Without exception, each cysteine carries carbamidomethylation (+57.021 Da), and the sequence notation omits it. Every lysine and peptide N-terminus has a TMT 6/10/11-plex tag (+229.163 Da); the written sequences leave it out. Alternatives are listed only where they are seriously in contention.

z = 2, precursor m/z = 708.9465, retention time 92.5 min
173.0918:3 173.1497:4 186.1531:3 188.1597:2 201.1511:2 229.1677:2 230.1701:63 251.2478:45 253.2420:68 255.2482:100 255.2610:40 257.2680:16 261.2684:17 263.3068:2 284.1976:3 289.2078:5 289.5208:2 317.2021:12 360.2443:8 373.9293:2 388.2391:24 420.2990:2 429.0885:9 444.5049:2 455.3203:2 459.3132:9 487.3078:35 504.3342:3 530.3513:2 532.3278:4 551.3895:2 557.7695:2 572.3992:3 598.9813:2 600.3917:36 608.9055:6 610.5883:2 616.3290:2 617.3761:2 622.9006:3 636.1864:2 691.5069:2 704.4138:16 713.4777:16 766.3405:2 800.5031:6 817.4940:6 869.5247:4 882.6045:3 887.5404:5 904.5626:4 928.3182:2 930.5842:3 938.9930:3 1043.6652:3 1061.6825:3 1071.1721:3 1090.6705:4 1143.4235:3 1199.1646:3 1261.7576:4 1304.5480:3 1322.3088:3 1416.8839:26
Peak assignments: y2 173.0918, tag ion 230.1701, internal-AVL 284.1976, a1 289.2078, b1 317.2021, a2 360.2443, b2 388.2391, a3 459.3132, b3 487.3078, y3 530.3513, internal-SSK 532.3278, a4 572.3992, b4 600.3917, y4 617.3761, b8++ 622.9006, y5 704.4138, b5 713.4777, b6 800.5031, y6 817.4940, b7-H2O 869.5247, b7 887.5404, y7 930.5842, prec 1416.8839
Assignment: SAVLISSKPG (very strong, 99%)
Modifications: only the fixed ones | Formula: C58[13C]8H115N13[15N]2O18 | Monoisotopic mass: 1415.8754 Da | Precursor error: +2.2 ppm | Share of listed intensity explained: 43% | Species: Cyprinodon variegatus | Order not shown by the fragments: P9-G10

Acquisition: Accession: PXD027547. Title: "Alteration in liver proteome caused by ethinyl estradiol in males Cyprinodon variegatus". The material is from Cyprinodon variegatus. Experimental condition: run type: fraction series; material: liver; sex: male; TMT mix: 5 ethinyl estradiol 100 ng/L pools and 5 solvent control (DMSO) pools; time: 7 days exposure. The digesting enzyme was trypsin. Instrument of acquisition: LTQ Orbitrap Elite.